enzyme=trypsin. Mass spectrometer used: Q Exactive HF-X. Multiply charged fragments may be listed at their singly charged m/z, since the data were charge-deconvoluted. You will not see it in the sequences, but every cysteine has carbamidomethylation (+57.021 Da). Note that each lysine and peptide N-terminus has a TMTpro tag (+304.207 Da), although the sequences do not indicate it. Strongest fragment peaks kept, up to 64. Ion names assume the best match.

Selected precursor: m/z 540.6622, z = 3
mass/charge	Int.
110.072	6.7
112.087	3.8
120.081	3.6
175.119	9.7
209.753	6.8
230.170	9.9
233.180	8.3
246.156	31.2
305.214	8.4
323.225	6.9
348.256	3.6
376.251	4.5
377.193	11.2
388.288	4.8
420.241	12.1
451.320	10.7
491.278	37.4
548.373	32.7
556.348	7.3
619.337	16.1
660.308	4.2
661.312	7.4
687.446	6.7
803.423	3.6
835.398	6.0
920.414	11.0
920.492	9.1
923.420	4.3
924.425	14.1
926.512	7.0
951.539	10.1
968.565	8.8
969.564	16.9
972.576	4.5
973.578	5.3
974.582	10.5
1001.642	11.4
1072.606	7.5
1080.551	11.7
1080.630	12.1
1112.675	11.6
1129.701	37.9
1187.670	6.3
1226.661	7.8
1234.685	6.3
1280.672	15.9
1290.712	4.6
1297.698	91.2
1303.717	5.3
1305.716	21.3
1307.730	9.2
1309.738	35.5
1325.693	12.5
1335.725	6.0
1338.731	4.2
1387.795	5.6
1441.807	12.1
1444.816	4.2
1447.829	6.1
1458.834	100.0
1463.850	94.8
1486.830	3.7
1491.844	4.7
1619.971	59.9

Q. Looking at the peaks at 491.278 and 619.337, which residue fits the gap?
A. A residue mass of 128.059, that of glutamine (Q), matches the observed gap of 128.059.

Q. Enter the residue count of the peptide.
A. 9 residues in total.

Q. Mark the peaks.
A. 451.320: y(1) +K; 548.373: y(2) +P; 1001.642: y(6); 1129.701: y(7) +Q; 376.251: b(1) +A; 491.278: b(2) +D; 619.337: b(3) +Q; 803.423: b(5) +PS; 1072.606: b(7) +LR; 687.446: y(3)-NH3; 1112.675: y(7)-NH3; 556.348: y(7)-H2O 2+; 348.256: a(1); 1619.971: parent; 112.087: imm R-NH3; 305.214: cleaved tag

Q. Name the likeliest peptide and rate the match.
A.
  ADQPSLRPK (0.99)

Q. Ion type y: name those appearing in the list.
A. y1, y2, y6 and y7.